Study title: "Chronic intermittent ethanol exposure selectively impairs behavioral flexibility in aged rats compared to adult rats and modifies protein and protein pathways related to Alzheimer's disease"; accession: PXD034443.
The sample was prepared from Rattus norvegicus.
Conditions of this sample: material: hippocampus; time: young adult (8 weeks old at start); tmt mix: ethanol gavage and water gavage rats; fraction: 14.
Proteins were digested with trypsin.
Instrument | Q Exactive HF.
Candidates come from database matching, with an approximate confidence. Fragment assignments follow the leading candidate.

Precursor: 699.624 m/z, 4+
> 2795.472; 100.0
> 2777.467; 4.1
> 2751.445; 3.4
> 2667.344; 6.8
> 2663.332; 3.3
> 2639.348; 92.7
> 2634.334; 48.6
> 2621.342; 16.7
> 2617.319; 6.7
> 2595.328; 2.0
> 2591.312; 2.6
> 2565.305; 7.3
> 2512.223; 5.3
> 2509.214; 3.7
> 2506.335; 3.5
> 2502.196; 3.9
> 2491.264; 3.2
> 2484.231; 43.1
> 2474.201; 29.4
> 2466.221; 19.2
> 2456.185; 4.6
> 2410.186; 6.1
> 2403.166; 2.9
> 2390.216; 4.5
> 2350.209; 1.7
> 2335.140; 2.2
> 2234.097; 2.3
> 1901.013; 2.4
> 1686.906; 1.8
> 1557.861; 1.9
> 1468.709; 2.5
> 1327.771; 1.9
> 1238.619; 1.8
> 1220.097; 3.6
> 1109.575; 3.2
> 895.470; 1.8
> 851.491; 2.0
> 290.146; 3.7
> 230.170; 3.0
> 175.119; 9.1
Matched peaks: [(175.12, "y1 +R"), (290.15, "y2 +D"), (851.49, "y4 +K(tmtpro)E"), (1109.58, "y6 +EE"), (1238.62, "y7 +E"), (1468.71, "y9 +TE"), (1901.01, "y10 +K(tmtpro)"), (2390.22, "y15"), (895.47, "b6"), (1327.77, "b7 +K(tmtpro)"), (1557.86, "b9 +TE"), (1686.91, "b10 +E"), (2506.34, "b14"), (2621.34, "b15 +D"), (2795.47, "parent")]
Sequences that fit:
- (tmtpro)-TSTTAEK(tmtpro)TEEEEK(tmtpro)EDR (fairly confident)
Modified residues: a TMTpro tag on the N-terminus, a TMTpro tag on K7 and a TMTpro tag on K13; Calculated monoisotopic mass: 2794.4654 Da; Backbone bonds with an ion: 8 of 15; Protein match: RNA helicase (Ddx19a, A0A8J8Y6U2); Position in protein: 42-57; Species: Rattus norvegicus; Neutral mass: 2794.467 Da; Order not fixed by the main ion series: S2-E6, T8-E9, K13-E14